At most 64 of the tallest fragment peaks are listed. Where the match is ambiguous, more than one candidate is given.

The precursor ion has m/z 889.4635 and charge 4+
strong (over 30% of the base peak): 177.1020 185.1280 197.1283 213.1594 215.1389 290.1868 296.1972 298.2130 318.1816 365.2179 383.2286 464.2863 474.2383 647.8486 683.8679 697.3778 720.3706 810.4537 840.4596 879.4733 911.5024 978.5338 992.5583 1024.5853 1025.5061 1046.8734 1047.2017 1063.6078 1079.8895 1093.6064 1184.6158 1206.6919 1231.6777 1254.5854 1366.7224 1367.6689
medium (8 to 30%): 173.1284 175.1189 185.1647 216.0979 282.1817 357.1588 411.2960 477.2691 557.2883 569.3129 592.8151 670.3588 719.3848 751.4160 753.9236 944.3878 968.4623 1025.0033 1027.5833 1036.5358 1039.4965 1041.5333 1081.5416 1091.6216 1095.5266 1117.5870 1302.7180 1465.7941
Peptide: [Carbamidomethyl]-FLVHNVRELEVLLMQNRVYC[Carbamidomethyl]GEIAHGVSSK [0.35]; another sequence or form [0.65]
Observed mass: 3553.825 Da
Fragment annotation: a1 177.1020, a2 290.1868, b2 318.1816, y5 477.2691, b10++ 647.8486, b11++ 697.3778, b12++ 753.9236, y17++ 968.4623, y18++ 1025.0033, y18++ isotope 1025.5061, y27+++ 1046.8734, y27+++ isotope 1047.2017, y28+++ 1079.8895, y19++ 1081.5416, y29+++ 1117.5870

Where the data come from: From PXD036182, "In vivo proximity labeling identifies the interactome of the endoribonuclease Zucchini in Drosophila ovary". Sample origin: Drosophila melanogaster. Experimental condition: material: ovary; genotype: transgenic Zucchini-TurboID; treatment: bait: Zucchini-TurboID; extract: streptavidin-enriched biotinylated peptides. Protease for the digest: trypsin. Which instrument and fragmentation? Orbitrap Eclipse and HCD.